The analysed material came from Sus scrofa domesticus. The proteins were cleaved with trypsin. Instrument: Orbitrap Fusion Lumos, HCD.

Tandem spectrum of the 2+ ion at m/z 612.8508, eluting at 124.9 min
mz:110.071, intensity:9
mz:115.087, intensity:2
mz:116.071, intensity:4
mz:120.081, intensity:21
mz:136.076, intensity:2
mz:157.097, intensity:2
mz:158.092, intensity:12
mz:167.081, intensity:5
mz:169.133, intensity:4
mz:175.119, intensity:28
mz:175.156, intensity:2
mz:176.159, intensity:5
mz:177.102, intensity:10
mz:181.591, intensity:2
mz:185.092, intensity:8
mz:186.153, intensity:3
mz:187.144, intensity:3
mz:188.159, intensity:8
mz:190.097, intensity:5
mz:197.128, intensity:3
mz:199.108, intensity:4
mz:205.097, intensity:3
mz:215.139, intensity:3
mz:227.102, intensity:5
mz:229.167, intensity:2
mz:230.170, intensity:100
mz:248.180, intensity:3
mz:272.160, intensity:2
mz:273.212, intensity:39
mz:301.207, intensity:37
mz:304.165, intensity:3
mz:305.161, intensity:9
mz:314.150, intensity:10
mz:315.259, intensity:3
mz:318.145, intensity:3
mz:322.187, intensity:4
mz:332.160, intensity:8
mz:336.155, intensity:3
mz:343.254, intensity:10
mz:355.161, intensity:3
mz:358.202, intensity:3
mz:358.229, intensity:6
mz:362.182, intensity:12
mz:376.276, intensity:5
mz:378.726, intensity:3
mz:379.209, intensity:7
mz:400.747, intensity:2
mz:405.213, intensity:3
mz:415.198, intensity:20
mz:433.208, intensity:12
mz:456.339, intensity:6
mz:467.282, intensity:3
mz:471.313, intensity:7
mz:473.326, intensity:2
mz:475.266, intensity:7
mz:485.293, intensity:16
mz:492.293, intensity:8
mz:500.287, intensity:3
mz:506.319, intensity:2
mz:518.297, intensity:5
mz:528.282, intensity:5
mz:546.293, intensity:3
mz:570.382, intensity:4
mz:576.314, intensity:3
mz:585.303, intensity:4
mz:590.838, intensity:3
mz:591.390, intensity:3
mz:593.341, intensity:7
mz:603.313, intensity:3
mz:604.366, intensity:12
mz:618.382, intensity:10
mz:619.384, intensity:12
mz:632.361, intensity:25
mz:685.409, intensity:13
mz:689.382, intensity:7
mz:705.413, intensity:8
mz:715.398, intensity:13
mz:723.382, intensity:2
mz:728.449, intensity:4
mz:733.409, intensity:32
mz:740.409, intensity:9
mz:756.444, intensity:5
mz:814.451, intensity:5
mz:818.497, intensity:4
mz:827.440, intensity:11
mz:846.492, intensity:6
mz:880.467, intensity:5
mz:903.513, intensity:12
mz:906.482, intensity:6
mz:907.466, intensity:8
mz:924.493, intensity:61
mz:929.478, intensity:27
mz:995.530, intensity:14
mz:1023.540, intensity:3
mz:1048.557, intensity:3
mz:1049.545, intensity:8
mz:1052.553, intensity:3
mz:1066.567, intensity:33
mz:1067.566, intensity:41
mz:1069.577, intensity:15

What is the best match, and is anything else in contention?
[TMT6plex]-APSFTLGFR [0.99]

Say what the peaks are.
175.12 y1
322.19 y2
379.21 y3
492.29 y4
593.34 y5
740.41 y6
827.44 y7
924.49 y8
301.21 b1
485.29 b3
632.36 b4
733.41 b5
846.49 b6
903.51 b7
158.09 y1-NH3
305.16 y2-NH3
362.18 y3-NH3
475.27 y4-NH3
576.31 y5-NH3
723.38 y6-NH3
906.48 y8-H2O
907.47 y8-NH3
467.28 b3-H2O
715.40 b5-H2O
273.21 a1
604.37 a4
705.41 a5
818.50 a6
157.10 int PS-CO
167.08 int PS-H2O
177.10 int GF-CO
185.09 int PS
187.14 int TL-CO
197.13 int TL-H2O
205.10 int GF
215.14 int TL
272.16 int TLG
314.15 int PSF-H2O
318.15 int SFT-H2O
332.16 int PSF
336.16 int SFT
433.21 int PSFT
546.29 int PSFTL
603.31 int PSFTLG
120.08 imm. F
230.17 intact tag

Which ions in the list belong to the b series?
b1, b3, b4, b5, b6 and b7.